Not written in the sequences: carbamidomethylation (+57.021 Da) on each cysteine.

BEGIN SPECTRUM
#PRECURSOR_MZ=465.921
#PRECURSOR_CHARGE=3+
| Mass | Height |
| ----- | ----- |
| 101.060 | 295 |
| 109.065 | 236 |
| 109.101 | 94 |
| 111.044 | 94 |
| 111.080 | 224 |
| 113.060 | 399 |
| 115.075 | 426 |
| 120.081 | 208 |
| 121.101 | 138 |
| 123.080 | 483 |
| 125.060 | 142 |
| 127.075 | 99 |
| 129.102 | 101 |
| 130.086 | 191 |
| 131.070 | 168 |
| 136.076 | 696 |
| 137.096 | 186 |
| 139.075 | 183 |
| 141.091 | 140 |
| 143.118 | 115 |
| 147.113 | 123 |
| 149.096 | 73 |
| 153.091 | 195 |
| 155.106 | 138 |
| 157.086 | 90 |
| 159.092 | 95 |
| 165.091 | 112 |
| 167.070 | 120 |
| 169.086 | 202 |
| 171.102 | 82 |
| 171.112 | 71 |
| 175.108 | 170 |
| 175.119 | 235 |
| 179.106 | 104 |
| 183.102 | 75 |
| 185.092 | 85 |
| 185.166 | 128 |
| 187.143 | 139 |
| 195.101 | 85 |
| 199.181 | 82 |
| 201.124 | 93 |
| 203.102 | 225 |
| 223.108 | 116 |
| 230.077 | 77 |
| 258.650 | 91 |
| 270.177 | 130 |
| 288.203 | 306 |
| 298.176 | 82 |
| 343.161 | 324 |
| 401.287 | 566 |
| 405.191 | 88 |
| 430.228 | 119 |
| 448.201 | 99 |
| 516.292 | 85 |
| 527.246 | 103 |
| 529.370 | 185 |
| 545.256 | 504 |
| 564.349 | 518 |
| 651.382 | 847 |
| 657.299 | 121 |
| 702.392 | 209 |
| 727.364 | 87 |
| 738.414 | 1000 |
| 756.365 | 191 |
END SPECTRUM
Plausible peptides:
1. TTINDLSSYLLR (99%)
Cleavages seen: 9 of 11 | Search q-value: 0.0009 | Termini: one end was not made by the enzyme
Annotated peaks: y6 = 738.41, y5 = 651.38, imm Y = 136.08, y3 = 401.29, y4 = 564.35, b5 = 545.26, IND internal = 343.16, y2 = 288.20, y1 = 175.12, b2 = 203.10, a2 = 175.11, b4 = 430.23, b5-H2O = 527.25, LS internal = 201.12, b7-H2O = 727.36, b2-H2O = 185.09, b3-H2O = 298.18, ND internal = 230.08

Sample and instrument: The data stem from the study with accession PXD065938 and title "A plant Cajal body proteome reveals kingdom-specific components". The specimen is from Nicotiana benthamiana. The sample: material: leaf nuclear fractions and isolated Cajal bodies; extract: fluorescence-activated sorted nuclei and particles, crosslink reversed; method: label-free, Orbitrap Exploris 480, top20 HCD; pooled peak list. Protease: trypsin. Where isotope peaks gave a fragment's charge, it was converted to its singly charged m/z.